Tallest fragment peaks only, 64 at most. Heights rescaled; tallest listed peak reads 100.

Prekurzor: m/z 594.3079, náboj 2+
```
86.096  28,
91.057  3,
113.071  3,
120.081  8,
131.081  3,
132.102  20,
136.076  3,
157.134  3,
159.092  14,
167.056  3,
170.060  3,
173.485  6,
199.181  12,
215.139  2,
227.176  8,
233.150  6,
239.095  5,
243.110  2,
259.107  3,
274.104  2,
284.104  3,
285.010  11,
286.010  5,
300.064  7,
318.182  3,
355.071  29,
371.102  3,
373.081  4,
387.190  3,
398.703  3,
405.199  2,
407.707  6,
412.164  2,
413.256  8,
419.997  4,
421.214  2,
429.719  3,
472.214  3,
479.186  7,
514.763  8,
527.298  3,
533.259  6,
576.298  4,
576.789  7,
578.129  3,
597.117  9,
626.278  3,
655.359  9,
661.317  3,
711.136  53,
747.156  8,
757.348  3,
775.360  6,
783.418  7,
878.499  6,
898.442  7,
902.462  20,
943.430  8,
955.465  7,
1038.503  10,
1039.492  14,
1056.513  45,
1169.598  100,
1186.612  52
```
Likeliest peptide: LLWNQQDGTL
How sure: secure, 99%
Modifications: none
Chemical formula: C53H82N14O17
Calculated mass: 1186.5982 Da
Precursor error: +2.5 ppm
Backbone bonds with an ion: 8 of 9
From protein: ER membrane protein complex subunit 10 (EMC10, Q5UCC4)
Organism: Homo sapiens
Neutral mass: 1186.601 Da
Order not fixed by the main ion series: none
Identified fragments: Imm-L/I (86.10), y1 (132.10), Imm-W (159.09), a2 (199.18), y2-H2O (215.14), b2 (227.18), y2 (233.15), int(DGT) (274.10), y4-H2O (387.19), y4 (405.20), b3 (413.26), b4 (527.30), y5 (533.26), b5 (655.36), y6 (661.32), y7-H2O (757.35), y7 (775.36), b6 (783.42), b7 (898.44), y8-H2O (943.43), b8 (955.47), b9-H2O (1038.50), b9-NH3 (1039.49), b9 (1056.51)

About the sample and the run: Taxonomy: Homo sapiens. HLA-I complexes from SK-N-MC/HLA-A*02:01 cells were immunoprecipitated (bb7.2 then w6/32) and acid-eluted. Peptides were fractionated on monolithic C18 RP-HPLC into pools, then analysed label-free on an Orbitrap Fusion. The samples were not digested with a protease. Mass spectrometer used: Orbitrap Fusion.